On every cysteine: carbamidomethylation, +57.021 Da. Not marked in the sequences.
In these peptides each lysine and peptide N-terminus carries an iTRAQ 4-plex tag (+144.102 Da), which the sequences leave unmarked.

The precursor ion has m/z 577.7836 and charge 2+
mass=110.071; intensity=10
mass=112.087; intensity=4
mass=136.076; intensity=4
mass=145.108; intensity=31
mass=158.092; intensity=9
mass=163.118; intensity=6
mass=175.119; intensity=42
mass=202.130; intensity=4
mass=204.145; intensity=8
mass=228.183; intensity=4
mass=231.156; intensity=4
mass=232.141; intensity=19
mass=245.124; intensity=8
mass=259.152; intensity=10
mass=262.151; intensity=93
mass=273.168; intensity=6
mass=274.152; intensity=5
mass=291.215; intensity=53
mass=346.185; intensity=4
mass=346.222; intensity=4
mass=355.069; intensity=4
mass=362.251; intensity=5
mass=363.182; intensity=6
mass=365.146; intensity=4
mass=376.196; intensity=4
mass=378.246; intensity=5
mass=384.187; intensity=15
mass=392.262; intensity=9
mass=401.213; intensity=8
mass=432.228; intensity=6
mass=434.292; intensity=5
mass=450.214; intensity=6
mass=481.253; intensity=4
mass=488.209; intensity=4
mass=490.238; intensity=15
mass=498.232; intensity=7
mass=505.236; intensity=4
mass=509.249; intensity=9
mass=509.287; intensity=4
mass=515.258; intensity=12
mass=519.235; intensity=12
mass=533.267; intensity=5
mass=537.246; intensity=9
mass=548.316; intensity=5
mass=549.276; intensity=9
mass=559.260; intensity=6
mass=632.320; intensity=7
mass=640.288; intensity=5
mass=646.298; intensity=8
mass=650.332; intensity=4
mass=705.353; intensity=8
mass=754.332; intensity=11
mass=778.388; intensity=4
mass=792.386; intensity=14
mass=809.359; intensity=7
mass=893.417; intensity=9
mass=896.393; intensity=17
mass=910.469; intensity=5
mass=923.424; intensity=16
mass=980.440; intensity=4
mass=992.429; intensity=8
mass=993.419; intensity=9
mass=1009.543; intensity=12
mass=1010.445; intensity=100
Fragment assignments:
| m/z | ion |
|---|---|
| 175.12 | y(1) +R |
| 262.15 | y(2) +S |
| 505.24 | y(4) +QD |
| 705.35 | y(6) +SL |
| 792.39 | y(7) +S |
| 923.42 | y(8) +M |
| 232.14 | b(1) +S |
| 363.18 | b(2) +M |
| 450.21 | b(3) +S |
| 537.25 | b(4) +S |
| 650.33 | b(5) +L |
| 778.39 | b(6) +Q |
| 893.42 | b(7) +D |
| 980.44 | b(8) +S |
| 158.09 | y(1)-NH3 |
| 245.12 | y(2)-NH3 |
| 488.21 | y(4)-NH3 |
| 519.24 | b(4)-H2O |
| 632.32 | b(5)-H2O |
| 204.15 | a(1) |
| 509.25 | a(4) |
| 112.09 | Imm-R-NH3 |
| 145.11 | cleaved tag |
Top candidate: SMSSLQDSR (near certain)
Calculated mass: 1153.5519 Da | Matched intensity: 44% | Bonds covered: 8 of 8 | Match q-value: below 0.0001 | Source protein: Golgb1 protein (Golgb1, B2RWW2) | Location: 2720-2728 | Protein's organism: Mus musculus | Precursor neutral mass: 1153.553 Da | Order not fixed by the main ion series: none

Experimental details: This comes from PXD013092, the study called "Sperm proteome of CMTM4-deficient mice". The sample derives from Mus musculus. Recorded for this sample: material: sperm; itraq mix: Cmtm4 knockout and wild type. Digestion protease: trypsin. Acquisition instrument: Q Exactive.